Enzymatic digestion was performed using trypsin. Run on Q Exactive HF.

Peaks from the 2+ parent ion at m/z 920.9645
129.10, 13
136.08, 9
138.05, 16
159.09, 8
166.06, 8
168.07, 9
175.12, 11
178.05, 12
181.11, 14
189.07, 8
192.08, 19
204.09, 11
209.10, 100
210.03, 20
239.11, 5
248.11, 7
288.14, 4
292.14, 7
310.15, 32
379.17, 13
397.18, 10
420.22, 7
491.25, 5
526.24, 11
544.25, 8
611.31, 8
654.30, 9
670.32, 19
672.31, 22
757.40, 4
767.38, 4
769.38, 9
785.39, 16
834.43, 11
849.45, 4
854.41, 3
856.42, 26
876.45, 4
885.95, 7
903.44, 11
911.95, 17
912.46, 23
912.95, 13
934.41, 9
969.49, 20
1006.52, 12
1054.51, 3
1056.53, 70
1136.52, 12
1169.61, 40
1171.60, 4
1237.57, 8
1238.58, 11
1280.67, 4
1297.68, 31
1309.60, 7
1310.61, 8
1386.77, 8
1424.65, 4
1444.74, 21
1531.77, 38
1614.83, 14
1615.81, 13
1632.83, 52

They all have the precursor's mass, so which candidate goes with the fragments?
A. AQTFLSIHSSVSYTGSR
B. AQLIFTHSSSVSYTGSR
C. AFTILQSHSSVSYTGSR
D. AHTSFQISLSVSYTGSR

AHTSFQISLSVSYTGSR (D). Matches (b and y ions) = 6 for A, 6 for B, 6 for C and 19 for D.

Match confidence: confident
Ion assignments:
  136.08 immonium Y
  175.12 y1
  181.11 a2
  209.10 b2
  239.11 HT internal
  292.14 b3-H2O
  310.15 b3
  379.17 b4-H2O
  397.18 b4
  420.22 y4
  526.24 b5-H2O
  544.25 b5
  654.30 b6-H2O
  670.32 y6
  672.31 b6
  757.40 a7
  767.38 b7-H2O
  769.38 y7
  785.39 b7
  854.41 b8-H2O
  856.42 y8
  876.45 y16-H2O++
  911.95 prec-H2O++
  912.46 prec-NH3++
  969.49 y9
  1056.53 y10
  1169.61 y11
  1171.60 b11
  1297.68 y12
  1444.74 y13
  1531.77 y14
  1614.83 y15-H2O
  1615.81 y15-NH3
  1632.83 y15